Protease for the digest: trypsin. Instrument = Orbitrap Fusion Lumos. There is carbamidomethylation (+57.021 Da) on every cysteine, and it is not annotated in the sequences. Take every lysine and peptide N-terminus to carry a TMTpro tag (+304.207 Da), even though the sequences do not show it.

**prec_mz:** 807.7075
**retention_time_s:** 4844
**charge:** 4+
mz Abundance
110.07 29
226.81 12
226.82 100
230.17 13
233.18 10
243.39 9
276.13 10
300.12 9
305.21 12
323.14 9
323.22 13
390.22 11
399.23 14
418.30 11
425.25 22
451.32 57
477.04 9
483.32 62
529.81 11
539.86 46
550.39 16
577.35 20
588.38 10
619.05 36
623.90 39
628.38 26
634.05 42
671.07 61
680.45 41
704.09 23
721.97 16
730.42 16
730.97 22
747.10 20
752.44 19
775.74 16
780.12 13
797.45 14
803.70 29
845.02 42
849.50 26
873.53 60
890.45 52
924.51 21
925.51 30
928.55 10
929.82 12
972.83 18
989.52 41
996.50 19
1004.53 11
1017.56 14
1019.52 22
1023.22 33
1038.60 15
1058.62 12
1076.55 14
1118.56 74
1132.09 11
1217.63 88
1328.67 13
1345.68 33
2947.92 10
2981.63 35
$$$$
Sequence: LKDLPAITLDGHQVEVCANIGTVR
Confidence: secure, 99%
Formula: C129[13C]14H241N35[15N]4O42S; Theoretical neutral mass: 3226.7993 Da; Bond coverage: 15 of 23; Neutral mass: 3226.801 Da
Identified fragments: {"730.42": "y7", "890.45": "y8 +C", "989.52": "y9 +V", "1118.56": "y10 +E", "1217.63": "y11 +V", "1345.68": "y12 +Q", "1132.09": "y21++", "418.30": "b1 +L", "483.32": "b3++ +KD", "539.86": "b4++ +L", "588.38": "b5++ +P", "623.90": "b6++ +A", "680.45": "b7++ +I", "730.97": "b8++ +T", "845.02": "b10++ +LD", "873.53": "b11++ +G", "628.38": "b12+++ +H", "671.07": "b13+++ +Q", "704.09": "b14+++ +V", "747.10": "b15+++ +E", "780.12": "b16+++ +V", "721.97": "b8-H2O++", "323.14": "internal GHQ", "110.07": "immonium H", "305.21": "tag ion"}